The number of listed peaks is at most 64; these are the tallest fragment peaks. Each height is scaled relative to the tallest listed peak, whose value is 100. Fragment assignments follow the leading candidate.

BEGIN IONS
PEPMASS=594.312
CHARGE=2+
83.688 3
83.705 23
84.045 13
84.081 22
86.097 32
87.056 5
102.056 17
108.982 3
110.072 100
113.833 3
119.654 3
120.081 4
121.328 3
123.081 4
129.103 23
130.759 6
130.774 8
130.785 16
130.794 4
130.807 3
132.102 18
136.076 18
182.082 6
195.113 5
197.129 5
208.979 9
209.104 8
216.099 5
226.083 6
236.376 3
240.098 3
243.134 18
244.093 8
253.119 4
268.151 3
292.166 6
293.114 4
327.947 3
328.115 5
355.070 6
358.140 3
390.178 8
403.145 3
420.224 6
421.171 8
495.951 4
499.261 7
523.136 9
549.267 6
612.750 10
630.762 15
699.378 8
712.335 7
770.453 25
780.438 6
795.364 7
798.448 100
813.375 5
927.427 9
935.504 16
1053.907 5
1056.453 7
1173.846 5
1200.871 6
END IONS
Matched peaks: 84.045 Q-NH3 immonium, 86.097 L/I immonium, 110.072 H immonium, 136.076 Y immonium, 182.082 y1, 209.104 internal HA, 253.119 y2, 390.178 y3, 499.261 b4, 699.378 b6, 770.453 a7, 780.438 b7-H2O, 798.448 b7, 935.504 b8
Suggested sequence: RQVDLSVHAY, 99%
Elemental formula: C52H82N16O16
Theoretical neutral mass: 1186.6095 Da
Share of listed intensity explained: 49%
Protein match: E3 ubiquitin-protein ligase DTX3L (DTX3L, Q8TDB6)
Taxon: Homo sapiens
Neutral mass: 1186.609 Da
Residues the ladder does not order: R1-D4, L5-S6

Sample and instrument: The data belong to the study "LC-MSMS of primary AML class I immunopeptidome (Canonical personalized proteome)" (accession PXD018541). The sample was obtained from Homo sapiens. Recorded for this sample: material: leukemic blasts; clinical group: acute myeloid leukemia; extract: MHC class I peptides. Protease treatment was omitted before the peptides were measured. Spectra from Q Exactive HF.